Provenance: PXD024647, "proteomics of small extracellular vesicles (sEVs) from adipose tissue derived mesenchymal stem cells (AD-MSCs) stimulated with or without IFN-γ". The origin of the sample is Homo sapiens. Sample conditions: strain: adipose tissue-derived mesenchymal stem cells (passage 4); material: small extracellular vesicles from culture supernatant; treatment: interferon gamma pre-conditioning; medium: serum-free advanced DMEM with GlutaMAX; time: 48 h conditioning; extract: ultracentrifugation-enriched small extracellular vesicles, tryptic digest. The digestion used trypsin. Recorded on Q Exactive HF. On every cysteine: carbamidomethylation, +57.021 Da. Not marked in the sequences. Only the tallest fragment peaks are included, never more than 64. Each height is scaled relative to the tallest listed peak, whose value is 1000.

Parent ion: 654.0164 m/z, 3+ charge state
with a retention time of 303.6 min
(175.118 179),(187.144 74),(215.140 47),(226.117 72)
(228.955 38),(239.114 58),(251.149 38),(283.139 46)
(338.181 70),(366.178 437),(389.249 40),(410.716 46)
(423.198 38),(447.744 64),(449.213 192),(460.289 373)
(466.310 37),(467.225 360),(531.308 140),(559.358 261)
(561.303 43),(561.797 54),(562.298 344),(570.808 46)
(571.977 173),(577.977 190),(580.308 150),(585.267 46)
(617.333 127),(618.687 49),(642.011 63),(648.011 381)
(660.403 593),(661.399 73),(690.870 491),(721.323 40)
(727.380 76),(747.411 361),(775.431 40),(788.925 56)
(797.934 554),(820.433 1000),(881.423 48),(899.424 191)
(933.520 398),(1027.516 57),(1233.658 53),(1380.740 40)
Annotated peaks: 175.118 is y1, 389.249 is y3, 460.289 is y4, 559.358 is y5, 660.403 is y6, 820.433 is y7, 410.716 is y7²⁺, 933.520 is y8, 531.308 is y9²⁺, 1233.658 is y11, 617.333 is y11²⁺, 1380.740 is y12, 690.870 is y12²⁺, 747.411 is y13²⁺, 797.934 is y14²⁺, 577.977 is y15³⁺, 366.178 is b3, 467.225 is b4, 580.308 is b5, 727.380 is b6, 899.424 is b8, 1027.516 is b9, 570.808 is b10²⁺, 788.925 is y14-H2O²⁺, 449.213 is b4-H2O, 562.298 is b5-H2O, 881.423 is b8-H2O, 561.797 is b10-H2O²⁺, 338.181 is a3, 648.011 is p-H2O³⁺, 187.144 is internal TL-CO, 215.140 is internal TL, 239.114 is internal HT, 251.149 is internal LH
First choice: (+27.99)-SLHTLFGDKLCTVATLR
Assignment confidence: 75%
Alternative assignments: S(+27.99)LHTLFGDKLCTVATLR (confidence 10%)
Source protein: Albumin (ALB, P02768)
Species: Homo sapiens
Observed mass: 1959.027 Da